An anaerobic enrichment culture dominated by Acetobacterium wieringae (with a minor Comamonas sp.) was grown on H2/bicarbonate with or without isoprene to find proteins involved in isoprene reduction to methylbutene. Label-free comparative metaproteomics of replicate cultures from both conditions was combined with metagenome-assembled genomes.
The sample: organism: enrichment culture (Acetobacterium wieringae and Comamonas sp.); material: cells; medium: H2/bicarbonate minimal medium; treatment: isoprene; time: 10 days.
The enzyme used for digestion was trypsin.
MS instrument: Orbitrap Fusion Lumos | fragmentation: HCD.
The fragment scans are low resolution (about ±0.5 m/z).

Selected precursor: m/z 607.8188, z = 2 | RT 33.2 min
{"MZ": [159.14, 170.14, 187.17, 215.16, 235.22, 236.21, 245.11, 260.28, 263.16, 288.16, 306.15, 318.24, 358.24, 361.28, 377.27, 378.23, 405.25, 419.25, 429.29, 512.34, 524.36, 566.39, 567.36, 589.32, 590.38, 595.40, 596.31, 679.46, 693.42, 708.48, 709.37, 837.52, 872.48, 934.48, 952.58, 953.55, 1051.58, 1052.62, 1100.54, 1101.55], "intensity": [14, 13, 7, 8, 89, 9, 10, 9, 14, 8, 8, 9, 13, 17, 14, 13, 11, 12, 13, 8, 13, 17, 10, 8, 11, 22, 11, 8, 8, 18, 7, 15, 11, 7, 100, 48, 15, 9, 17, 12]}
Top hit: YVDEIAYTLK
Probability: 99%
Other possibilities: -
Modifications: none | Chemical formula: C57H87N11O18 | Calculated mass: 1213.6231 Da | Precursor mass error: -0.0 ppm | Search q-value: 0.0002 | Precursor neutral mass: 1213.623 Da | Residues whose order the peaks leave open: L9-K10
Peak annotations: 235.22 a2, 245.11 b2-H2O, 260.28 y2, 263.16 b2, 361.28 y3, 378.23 b3, 419.25 y7^2, 524.36 y4, 595.40 y5, 596.31 y5 iso1, 708.48 y6, 709.37 y6 iso1, 837.52 y7, 934.48 y8-H2O, 952.58 y8, 953.55 y8 iso1, 1051.58 y9, 1052.62 y9 iso1